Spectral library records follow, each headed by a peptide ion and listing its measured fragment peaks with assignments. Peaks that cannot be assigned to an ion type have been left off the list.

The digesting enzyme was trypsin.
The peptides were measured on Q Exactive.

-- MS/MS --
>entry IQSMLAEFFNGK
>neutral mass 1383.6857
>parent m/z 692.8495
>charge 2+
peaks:
1143.5601|67[y10]  1056.5107|15[y9]
925.4736|15[y8]  812.3959|41[y7]
741.3605|15[y6]  612.3102|17[y5]
465.2457|32[y4]  329.1825|19[b3]
318.1786|33[y3]  311.1708|13[b3-H2O]
242.1497|100[b2]  225.1228|34[b2-NH3]
187.1086|11[y2-NH3]  147.1137|11[y1]
129.1024|13[y1-H2O]  120.0811|31[imm F]
Reliability: near certain

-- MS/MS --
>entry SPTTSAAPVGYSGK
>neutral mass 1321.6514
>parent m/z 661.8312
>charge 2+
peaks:
1138.5690|33[y12]  1037.5261|28[y11]
936.4924|30[y10]  849.4457|29[y9]
778.4000|29[y8]  707.3701|100[y7]
291.1676|21[y3]  185.0925|31[b2]
157.0974|25[a2]
Reliability: near certain

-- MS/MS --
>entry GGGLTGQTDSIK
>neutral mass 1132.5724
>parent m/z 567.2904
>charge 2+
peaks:
849.4276|42[y8]  748.3827|24[y7]
563.3011|6[y5]  386.2035|7[b5]
358.2068|8[a5]  347.2272|5[y3]
285.1544|7[b4]  257.1600|31[a4]
215.1382|9[internal LT]  201.1227|30[internal SI]
173.1288|30[internal SI-CO]  172.0708|7[b3]
147.1124|26[y1]  130.0863|7[y1-NH3]
129.1020|20[y1-H2O]  115.0505|8[b2]
101.0711|5[imm Q]  86.0968|100[imm L/I]
84.0811|17[imm K-NH3]  84.0447|7[imm Q-NH3]
Reliability: near certain

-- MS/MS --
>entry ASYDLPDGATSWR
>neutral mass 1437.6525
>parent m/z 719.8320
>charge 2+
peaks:
1002.5061|7[y9]  889.4184|100[y8]
792.3751|5[y7]  677.3380|27[y6]
437.1694|16[b4]  366.1295|21[internal SYD]
279.0986|18[internal YD]  251.1032|5[internal SY]
175.1189|14[y1]  159.0769|6[b2]
158.0930|4[y1-NH3]
Reliability: near certain

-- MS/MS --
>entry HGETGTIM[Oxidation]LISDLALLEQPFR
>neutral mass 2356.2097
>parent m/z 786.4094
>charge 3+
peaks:
1288.6849|85[y11]  1271.5988|27[b12]
1201.6586|27[y10]  1086.6300|21[y9]
973.5485|74[y8]  956.4568|92[b9]
902.5143|79[y7]  843.3652|85[b8]
789.4334|100[y6]  696.3377|28[b7]
676.3430|80[y5]  583.2467|21[b6]
547.3029|55[y4]  419.2409|75[y3]
402.2148|21[y3-NH3]  316.1505|18[internal ISD]
201.1235|15[internal IS]  175.1194|24[y1]
Reliability: near certain